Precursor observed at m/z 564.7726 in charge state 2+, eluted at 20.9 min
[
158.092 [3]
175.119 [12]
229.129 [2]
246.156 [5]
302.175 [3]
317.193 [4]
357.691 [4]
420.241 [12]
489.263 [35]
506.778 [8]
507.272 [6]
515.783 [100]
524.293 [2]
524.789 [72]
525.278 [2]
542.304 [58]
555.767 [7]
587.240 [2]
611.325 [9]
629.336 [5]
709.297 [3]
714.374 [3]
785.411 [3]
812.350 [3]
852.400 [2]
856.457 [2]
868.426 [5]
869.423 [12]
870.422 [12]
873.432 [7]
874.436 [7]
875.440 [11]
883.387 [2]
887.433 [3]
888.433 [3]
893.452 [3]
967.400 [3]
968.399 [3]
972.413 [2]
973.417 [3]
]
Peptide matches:
- (+304.21)-DS(+79.97)PQAAR (99%)
Error: +0.8 ppm; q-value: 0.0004; Source protein: Microtubule organization protein AKNA (AKNA, Q7Z591); Protein positions: 1192-1198; Protein's organism: Homo sapiens; Order not shown by the fragments: P3-Q4
What each peak is: 158.092 (y1-NH3), 175.119 (y1), 229.129 (y2-NH3), 246.156 (y2), 317.193 (y3), 420.241 (b1), 489.263 (b2-H3PO4), 515.783 (parent-H3PO4^2), 525.278 (y5-NH3), 542.304 (y5), 555.767 (parent-H2O^2), 587.240 (b2), 611.325 (y6-H3PO4), 709.297 (y6), 714.374 (b4-H3PO4), 785.411 (b5-H3PO4), 812.350 (b4), 883.387 (b5)

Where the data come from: The sample derives from Homo sapiens. Sample details: run type: fraction series; extract: Fe-NTA phosphopeptide enrichment; fraction: 17. Digestion: trypsin. The mass spectrometer used was Orbitrap Ascend, with HCD as the fragmentation method.